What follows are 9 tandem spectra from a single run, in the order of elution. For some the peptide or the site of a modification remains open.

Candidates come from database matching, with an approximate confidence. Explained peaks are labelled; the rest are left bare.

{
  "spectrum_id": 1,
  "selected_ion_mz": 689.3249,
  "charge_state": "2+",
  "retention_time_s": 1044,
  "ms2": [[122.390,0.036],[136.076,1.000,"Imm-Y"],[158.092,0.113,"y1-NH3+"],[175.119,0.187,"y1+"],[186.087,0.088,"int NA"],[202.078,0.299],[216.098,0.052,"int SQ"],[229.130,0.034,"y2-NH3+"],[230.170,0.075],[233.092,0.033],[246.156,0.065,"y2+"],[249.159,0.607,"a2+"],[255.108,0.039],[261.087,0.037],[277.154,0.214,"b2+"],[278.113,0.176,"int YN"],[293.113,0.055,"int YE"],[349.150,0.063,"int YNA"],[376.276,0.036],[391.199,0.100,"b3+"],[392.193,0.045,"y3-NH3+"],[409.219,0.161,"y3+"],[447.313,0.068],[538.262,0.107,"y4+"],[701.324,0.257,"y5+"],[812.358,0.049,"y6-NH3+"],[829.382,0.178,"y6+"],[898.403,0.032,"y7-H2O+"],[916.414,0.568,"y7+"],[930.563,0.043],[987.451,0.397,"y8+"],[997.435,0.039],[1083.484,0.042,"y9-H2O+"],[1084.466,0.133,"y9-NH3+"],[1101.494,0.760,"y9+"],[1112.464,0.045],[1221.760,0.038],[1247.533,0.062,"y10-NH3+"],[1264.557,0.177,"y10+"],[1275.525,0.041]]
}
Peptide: IYNASQYEYAR [firm, 99%]
Modified residues: none
Chemical formula: C62H88N16O20

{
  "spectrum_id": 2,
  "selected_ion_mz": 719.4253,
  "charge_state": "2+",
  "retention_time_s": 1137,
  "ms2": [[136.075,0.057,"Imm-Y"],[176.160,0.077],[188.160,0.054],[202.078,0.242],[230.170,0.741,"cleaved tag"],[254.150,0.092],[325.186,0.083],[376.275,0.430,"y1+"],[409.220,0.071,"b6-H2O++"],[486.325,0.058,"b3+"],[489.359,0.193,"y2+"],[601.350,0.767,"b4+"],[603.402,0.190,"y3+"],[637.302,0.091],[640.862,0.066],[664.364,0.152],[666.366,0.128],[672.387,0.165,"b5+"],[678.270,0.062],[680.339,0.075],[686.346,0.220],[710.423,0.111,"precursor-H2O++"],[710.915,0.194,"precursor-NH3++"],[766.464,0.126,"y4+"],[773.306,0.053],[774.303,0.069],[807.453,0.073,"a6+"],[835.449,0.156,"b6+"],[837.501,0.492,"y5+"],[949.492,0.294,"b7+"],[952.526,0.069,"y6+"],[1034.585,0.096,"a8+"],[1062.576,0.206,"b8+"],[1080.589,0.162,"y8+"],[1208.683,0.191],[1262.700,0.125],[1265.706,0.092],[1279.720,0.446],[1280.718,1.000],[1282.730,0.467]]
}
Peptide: [+229.1629]-KGADAYNLK[+229.1629] [fair, 75%]; or K[+229.1629]GADAYNLK[+229.1629] [speculative, 20%]

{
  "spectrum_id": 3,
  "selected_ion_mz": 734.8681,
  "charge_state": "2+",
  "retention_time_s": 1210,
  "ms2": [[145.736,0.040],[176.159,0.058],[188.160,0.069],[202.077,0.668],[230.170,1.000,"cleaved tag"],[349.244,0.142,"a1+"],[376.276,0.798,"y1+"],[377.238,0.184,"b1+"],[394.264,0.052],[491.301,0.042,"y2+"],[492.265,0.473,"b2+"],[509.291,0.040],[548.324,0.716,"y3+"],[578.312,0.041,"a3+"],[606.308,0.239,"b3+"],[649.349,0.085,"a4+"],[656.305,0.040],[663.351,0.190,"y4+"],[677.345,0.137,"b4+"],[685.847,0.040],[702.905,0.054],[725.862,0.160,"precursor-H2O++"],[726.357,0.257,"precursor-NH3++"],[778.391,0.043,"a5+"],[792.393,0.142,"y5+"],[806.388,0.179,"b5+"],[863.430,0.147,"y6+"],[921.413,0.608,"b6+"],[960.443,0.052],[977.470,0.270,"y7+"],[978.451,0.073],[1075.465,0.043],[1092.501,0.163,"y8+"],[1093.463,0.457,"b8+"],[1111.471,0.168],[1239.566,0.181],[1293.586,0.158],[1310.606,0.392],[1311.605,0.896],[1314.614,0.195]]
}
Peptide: [+229.1629]-FN[+0.9840]NAEDGDK[+229.1629] [firm, 99%]
Modified residues: a TMT 6/10/11-plex tag on the N-terminus, deamidation on N2 and a TMT 6/10/11-plex tag on K9
Chemical formula: C57[13C]8H99N13[15N]2O23

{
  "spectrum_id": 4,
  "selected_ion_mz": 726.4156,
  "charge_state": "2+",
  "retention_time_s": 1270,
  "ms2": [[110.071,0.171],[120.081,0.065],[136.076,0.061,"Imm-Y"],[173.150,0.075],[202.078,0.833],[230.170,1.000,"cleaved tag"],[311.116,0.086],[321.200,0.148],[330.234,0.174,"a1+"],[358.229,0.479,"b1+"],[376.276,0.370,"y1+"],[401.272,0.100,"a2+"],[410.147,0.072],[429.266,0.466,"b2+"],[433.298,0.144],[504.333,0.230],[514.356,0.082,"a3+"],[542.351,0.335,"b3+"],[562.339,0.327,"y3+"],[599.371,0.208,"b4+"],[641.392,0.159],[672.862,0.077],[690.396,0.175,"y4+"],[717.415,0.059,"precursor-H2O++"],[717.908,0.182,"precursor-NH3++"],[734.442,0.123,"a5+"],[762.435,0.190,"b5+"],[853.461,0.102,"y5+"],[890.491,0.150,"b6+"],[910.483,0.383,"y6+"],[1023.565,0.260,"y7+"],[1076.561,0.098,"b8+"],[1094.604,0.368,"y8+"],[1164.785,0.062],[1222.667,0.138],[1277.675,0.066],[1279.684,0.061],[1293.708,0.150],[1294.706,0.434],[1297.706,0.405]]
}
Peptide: [+229.1629]-QALGYQGEK[+229.1629] [firm, 99%]
Modified residues: a TMT 6/10/11-plex tag on the N-terminus and a TMT 6/10/11-plex tag on K9
Chemical formula: C59[13C]8H108N14[15N]2O19

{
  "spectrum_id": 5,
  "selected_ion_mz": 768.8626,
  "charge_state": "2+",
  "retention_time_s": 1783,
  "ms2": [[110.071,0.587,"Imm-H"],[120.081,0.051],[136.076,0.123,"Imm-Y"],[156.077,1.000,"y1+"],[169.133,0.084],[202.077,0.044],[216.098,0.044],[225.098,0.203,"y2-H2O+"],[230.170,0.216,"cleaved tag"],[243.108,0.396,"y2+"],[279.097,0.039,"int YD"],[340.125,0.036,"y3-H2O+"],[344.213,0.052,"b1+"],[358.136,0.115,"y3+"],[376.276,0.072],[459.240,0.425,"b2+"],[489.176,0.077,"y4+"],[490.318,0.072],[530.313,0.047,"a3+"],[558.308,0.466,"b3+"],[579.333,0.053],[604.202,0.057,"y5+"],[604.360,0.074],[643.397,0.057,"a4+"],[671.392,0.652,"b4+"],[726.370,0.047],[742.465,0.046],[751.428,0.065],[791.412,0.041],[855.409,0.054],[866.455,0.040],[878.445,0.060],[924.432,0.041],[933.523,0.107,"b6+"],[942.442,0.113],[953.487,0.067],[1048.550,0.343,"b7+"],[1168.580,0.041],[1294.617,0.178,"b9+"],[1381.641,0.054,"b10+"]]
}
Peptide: [+229.1629]-NDVIVYDMDSH [firm, 99%]
Modified residues: a TMT 6/10/11-plex tag on the N-terminus
Chemical formula: C63[13C]4H102N15[15N]O23S

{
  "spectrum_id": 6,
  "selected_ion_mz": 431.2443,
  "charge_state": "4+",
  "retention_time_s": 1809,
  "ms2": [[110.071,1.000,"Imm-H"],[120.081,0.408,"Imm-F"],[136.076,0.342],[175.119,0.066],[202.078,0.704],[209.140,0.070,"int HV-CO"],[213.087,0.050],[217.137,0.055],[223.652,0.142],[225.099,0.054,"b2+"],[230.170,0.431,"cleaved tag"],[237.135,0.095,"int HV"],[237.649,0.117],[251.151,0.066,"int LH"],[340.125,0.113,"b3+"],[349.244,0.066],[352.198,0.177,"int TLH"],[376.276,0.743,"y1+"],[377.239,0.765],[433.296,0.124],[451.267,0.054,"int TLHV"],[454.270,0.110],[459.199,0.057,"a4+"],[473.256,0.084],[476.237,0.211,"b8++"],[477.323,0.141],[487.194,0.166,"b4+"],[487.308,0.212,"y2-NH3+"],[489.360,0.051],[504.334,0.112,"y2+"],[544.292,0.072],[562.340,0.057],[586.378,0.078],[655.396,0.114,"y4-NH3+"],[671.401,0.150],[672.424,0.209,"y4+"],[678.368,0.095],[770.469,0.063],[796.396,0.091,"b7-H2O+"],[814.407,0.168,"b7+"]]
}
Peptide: HSDFITLHVPAQK[+229.1629] [fair, 65%]; or HSDFITIHVPAQK[+229.1629] [speculative, 30%]

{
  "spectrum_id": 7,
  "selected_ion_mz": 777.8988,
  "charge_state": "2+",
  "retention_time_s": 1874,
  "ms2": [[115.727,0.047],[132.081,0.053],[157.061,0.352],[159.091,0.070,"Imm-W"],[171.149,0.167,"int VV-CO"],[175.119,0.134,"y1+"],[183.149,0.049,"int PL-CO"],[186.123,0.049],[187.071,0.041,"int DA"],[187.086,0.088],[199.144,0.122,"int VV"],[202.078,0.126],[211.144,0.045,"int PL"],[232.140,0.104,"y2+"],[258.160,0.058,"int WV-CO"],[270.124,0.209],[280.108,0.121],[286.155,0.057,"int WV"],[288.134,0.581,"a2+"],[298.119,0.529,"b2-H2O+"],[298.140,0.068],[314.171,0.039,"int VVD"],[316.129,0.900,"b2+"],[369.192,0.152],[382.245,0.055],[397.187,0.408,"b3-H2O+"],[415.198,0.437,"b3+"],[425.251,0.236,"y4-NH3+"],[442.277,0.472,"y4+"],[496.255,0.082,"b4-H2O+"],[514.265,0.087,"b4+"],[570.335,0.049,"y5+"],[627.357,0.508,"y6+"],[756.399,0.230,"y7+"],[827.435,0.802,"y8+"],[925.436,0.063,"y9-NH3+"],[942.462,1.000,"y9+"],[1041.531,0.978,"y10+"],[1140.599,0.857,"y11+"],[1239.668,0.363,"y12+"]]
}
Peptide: EWVVVDAEGQPLGR [firm, 99%]
Modified residues: none
Chemical formula: C69H107N19O22

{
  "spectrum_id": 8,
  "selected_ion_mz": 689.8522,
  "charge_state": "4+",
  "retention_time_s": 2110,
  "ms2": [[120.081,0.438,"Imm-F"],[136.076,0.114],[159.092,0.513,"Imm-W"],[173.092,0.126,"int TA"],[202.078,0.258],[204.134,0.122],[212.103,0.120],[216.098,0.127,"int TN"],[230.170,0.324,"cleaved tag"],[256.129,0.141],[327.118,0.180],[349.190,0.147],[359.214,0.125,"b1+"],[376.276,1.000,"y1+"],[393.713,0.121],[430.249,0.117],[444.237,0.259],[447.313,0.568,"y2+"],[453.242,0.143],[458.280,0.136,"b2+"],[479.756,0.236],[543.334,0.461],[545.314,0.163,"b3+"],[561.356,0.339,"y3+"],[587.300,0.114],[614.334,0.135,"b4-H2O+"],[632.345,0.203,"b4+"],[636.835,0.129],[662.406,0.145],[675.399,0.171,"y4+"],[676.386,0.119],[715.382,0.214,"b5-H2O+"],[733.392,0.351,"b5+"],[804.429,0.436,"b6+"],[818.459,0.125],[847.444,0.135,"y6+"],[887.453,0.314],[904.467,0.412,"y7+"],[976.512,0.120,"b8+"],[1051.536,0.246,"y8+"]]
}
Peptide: [+229.1629]-EVSSTATATNVQTWFGGN[+0.9840]NNAK[+229.1629] [tentative, 60%]; or [+229.1629]-EVSSTATATNVQTWFGGNN[+0.9840]NAK[+229.1629] [speculative, 35%]

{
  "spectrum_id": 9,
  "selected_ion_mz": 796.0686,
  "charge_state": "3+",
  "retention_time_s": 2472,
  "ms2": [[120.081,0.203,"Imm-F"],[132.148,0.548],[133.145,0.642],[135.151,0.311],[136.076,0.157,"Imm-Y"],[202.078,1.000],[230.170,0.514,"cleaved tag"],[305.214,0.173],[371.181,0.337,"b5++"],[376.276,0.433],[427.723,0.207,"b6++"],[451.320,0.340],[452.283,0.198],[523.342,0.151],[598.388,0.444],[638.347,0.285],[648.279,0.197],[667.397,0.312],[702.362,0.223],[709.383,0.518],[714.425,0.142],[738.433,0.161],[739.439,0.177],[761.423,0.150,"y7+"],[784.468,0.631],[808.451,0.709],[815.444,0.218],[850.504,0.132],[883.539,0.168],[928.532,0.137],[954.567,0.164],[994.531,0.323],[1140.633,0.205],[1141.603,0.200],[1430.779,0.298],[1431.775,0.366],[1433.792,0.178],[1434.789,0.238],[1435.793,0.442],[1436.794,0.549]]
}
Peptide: [+229.1629]-MHGADLMYSEFISSEGLIR picked at isotope +1 [tentative, 50%]; or anything else [tentative, 50%]

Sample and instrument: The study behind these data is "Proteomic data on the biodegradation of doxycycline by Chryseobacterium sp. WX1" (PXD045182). The sample was obtained from Chryseobacterium sp. P567. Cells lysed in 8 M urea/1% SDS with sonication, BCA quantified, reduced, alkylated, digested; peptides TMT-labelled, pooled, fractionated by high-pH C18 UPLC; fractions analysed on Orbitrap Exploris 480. The sample: strain: WX1; material: cells; time: 24 h; medium: doxycycline degradation medium. Enzymatic digestion was performed using trypsin. Spectra from Orbitrap Exploris 480, fragmentation method HCD.